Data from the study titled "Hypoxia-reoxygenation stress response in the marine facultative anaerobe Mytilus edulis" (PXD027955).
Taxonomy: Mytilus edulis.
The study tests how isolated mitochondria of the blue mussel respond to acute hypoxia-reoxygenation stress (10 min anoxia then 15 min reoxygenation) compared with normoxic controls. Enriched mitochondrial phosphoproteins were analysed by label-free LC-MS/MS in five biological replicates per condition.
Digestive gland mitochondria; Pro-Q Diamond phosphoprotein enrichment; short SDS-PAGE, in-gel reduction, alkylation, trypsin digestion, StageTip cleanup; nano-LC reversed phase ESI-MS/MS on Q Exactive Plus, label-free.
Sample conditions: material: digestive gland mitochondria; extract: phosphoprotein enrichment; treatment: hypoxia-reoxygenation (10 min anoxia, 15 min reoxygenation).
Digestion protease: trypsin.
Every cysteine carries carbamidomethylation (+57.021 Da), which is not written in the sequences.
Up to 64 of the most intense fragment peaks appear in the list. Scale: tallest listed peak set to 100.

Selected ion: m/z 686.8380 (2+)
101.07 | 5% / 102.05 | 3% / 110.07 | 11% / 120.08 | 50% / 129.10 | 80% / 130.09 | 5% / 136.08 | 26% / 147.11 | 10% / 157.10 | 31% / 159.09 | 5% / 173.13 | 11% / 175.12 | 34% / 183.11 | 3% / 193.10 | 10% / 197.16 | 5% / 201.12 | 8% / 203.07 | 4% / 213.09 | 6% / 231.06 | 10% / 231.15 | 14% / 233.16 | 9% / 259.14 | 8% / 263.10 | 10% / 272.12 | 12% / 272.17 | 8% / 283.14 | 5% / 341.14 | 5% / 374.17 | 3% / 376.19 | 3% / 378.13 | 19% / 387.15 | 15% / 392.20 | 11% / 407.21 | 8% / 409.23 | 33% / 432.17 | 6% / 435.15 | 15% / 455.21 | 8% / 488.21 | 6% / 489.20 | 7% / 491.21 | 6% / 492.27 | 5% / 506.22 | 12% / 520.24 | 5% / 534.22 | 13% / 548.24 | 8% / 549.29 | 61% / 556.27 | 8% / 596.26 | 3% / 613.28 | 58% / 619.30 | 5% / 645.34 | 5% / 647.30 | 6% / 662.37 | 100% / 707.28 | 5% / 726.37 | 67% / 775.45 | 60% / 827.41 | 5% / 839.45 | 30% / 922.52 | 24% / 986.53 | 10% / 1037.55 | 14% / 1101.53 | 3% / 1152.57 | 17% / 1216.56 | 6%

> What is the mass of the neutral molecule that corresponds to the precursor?
The neutral mass is 1371.661 Da, from (m/z − 1.00728) × 2.

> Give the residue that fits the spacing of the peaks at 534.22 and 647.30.
gap=113.08; residue=leucine or isoleucine (L/I); residue mass=113.08

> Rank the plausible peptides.
GVDDFIIGM[Oxidation]PHR
Match probability: 99%

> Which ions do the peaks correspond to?
imm. H = 110.07, imm. F = 120.08, a2 = 129.10, b2 = 157.10, y1 = 175.12, int. DD-CO = 203.07, int. DD = 231.06, int. DF = 263.10, b3 = 272.12, int. DFI = 376.19, int. DDF = 378.13, b4 = 387.15, y3-NH3 = 392.20, y3 = 409.23, int. DDFI = 491.21, y4-CH4SO = 492.27, a5 = 506.22, b5 = 534.22, y5-CH4SO = 549.29, y4 = 556.27, y5-NH3 = 596.26, y5 = 613.28, a6 = 619.30, b6 = 647.30, y6-CH4SO = 662.37, y6 = 726.37, y7-CH4SO = 775.45, y7 = 839.45, y8-CH4SO = 922.52, y9-CH4SO = 1037.55, y10-CH4SO = 1152.57, y10 = 1216.56

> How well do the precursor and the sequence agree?
Error in ppm: +0.7 (calculated m/z 686.8375).